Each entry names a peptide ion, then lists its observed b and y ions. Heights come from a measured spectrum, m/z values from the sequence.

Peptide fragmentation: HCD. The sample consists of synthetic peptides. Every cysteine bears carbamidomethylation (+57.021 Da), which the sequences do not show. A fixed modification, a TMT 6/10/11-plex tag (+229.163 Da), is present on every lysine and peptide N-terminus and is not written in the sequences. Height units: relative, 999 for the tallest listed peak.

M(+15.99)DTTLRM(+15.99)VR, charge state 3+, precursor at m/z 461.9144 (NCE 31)
175.119 : 305 <y(1)>
274.187 : 55 <y(2)>
345.708 : 28 <y(5)(2+)>
396.231 : 166 <y(6)(2+)>
421.223 : 83 <y(3)>
446.755 : 999 <y(7)(2+)>
482.260 : 55 <b(6)(2+)>
492.233 : 416 <b(2)>
504.269 : 139 <y(8)(2+)>
555.778 : 28 <b(7)(2+)>
593.280 : 55 <b(3)>
605.312 : 55 <b(8)(2+)>
694.328 : 83 <b(4)>

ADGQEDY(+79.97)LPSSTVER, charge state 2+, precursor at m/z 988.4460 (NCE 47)
175.119 : 999 <y(1)>
301.207 : 410 <b(1)>
304.162 : 180 <y(2)>
403.230 : 150 <y(3)>
416.234 : 999 <b(2)>
473.256 : 240 <b(3)>
504.278 : 80 <y(4)>
591.310 : 100 <y(5)>
601.314 : 280 <b(4)>
678.342 : 40 <y(6)>
730.357 : 140 <b(5)>
775.394 : 190 <y(7)>
845.384 : 739 <b(6)>
888.479 : 40 <y(8)>
1088.413 : 110 <b(7)>
1131.508 : 30 <y(9)>

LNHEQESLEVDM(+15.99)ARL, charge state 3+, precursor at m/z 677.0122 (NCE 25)
297.682 : 125 <b(3)(2+)>
362.203 : 624 <b(4)(2+)>
426.232 : 874 <b(5)(2+)>
490.754 : 999 <b(6)(2+)>
506.276 : 125 <y(4)>
525.268 : 624 <y(9)(2+)>
534.270 : 874 <b(7)(2+)>
590.812 : 250 <b(8)(2+)>
594.356 : 375 <b(3)>
621.302 : 375 <y(5)>
655.333 : 999 <b(9)(2+)>
704.867 : 250 <b(10)(2+)>
720.371 : 500 <y(6)>
723.399 : 375 <b(4)>
849.413 : 749 <y(7)>
962.498 : 250 <y(8)>
1049.530 : 375 <y(9)>
1178.572 : 250 <y(10)>

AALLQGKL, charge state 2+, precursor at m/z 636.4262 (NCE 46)
301.207 : 709 <b(1)>
372.244 : 999 <b(2)>
485.328 : 599 <b(3)>
486.326 : 80 <y(7)(2+)>
489.360 : 60 <y(2)>
546.381 : 160 <y(3)>
598.413 : 180 <b(4)>
674.440 : 110 <y(4)>
726.471 : 70 <b(5)>
783.493 : 30 <b(6)>
787.524 : 60 <y(5)>
900.608 : 20 <y(6)>
971.645 : 20 <y(7)>

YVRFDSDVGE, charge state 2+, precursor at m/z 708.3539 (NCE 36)
148.060 : 80 <y(1)>
205.082 : 160 <y(2)>
304.150 : 20 <y(3)>
393.234 : 60 <b(1)>
455.753 : 470 <b(5)(2+)>
492.302 : 50 <b(2)>
499.269 : 30 <b(6)(2+)>
556.782 : 999 <b(7)(2+)>
606.317 : 60 <b(8)(2+)>
634.827 : 70 <b(9)(2+)>
1023.474 : 10 <y(9)>
1112.557 : 40 <b(7)>

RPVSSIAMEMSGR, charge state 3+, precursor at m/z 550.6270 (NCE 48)
175.119 : 879 <y(1)>
193.639 : 120 <b(1)(2+)>
232.140 : 200 <y(2)>
242.166 : 60 <b(2)(2+)>
291.700 : 30 <b(3)(2+)>
319.172 : 390 <y(3)>
335.216 : 210 <b(4)(2+)>
378.732 : 699 <b(5)(2+)>
386.271 : 390 <b(1)>
435.274 : 529 <b(6)(2+)>
450.213 : 789 <y(4)>
470.793 : 999 <b(7)(2+)>
536.313 : 190 <b(8)(2+)>
579.255 : 559 <y(5)>
582.393 : 30 <b(3)>
600.834 : 140 <b(9)(2+)>
669.424 : 70 <b(4)>
710.296 : 480 <y(6)>
756.457 : 290 <b(5)>
781.333 : 589 <y(7)>
869.541 : 130 <b(6)>
894.417 : 60 <y(8)>
940.578 : 160 <b(7)>
981.449 : 50 <y(9)>
1068.481 : 80 <y(10)>
1264.602 : 60 <y(12)>